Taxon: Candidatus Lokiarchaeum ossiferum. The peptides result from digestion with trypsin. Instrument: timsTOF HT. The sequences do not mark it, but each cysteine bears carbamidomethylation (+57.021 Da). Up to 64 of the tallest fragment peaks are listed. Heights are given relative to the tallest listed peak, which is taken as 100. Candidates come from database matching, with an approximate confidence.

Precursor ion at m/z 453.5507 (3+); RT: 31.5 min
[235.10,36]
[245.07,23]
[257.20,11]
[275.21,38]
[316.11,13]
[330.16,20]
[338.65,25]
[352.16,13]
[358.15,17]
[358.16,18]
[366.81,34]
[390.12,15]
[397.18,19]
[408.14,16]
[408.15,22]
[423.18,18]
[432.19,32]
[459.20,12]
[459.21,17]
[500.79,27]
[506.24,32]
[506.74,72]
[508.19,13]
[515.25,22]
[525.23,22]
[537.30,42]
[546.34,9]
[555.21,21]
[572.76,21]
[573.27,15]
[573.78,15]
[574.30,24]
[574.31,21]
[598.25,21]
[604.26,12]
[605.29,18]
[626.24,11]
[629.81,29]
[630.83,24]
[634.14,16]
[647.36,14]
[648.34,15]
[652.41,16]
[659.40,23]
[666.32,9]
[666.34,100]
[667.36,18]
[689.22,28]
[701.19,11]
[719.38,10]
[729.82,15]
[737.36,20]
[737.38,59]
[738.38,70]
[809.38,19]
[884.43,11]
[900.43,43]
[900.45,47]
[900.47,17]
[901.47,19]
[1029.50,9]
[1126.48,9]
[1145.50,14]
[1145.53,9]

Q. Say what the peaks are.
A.
275.21 → y2 +KK
537.30 → y4 +DF
666.34 → y5 +E
737.38 → y6 +A
900.45 → y7 +Y
1029.50 → y8 +E
515.25 → y8²⁺
572.76 → y9²⁺ +D
330.16 → b3 +TID
459.21 → b4 +E
257.20 → y2-H2O
648.34 → y5-H2O
719.38 → y6-H2O
506.24 → y8-H2O²⁺
506.74 → y8-NH3²⁺
604.26 → b5-H2O
408.14 → int(DEY)

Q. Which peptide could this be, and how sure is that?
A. TIDEYAEDFKK
Estimated confidence: 99%

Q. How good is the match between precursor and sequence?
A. The mass error is -7.3 ppm, as the calculated m/z is 453.5540.

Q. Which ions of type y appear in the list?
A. y2, y4, y5, y6, y7, y8 and y9.

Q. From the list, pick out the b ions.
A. b3 and b4.